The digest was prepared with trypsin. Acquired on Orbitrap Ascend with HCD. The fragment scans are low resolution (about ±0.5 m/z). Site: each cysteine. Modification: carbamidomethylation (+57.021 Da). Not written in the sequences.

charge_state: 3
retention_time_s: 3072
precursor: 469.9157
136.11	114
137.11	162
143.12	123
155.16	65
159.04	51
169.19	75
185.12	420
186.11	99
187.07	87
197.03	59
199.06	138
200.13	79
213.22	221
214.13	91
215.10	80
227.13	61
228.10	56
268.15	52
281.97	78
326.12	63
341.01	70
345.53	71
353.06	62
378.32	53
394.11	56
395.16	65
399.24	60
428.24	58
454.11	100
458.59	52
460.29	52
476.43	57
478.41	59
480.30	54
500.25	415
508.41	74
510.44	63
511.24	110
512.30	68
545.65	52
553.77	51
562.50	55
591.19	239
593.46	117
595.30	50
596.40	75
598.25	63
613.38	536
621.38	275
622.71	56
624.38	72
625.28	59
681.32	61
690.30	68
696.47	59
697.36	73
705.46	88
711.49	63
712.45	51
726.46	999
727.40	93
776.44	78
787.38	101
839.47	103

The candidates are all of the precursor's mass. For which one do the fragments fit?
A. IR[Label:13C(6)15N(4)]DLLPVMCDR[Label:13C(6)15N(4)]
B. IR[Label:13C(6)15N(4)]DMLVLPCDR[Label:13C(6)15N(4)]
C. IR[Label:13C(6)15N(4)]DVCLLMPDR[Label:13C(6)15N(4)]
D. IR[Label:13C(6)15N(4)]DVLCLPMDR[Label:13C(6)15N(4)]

A. Matching b and y ions: 10 for A, 3 for B, 3 for C and 2 for D.

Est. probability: 99%
Assigned peaks: 185.12 = y1 +R[Label:13C(6)15N(4)], 460.29 = y3 +CD, 591.19 = y4 +M, 690.30 = y5 +V, 787.38 = y6 +P, 395.16 = b3 +IR[Label:13C(6)15N(4)]D, 508.41 = b4 +L, 621.38 = b5 +L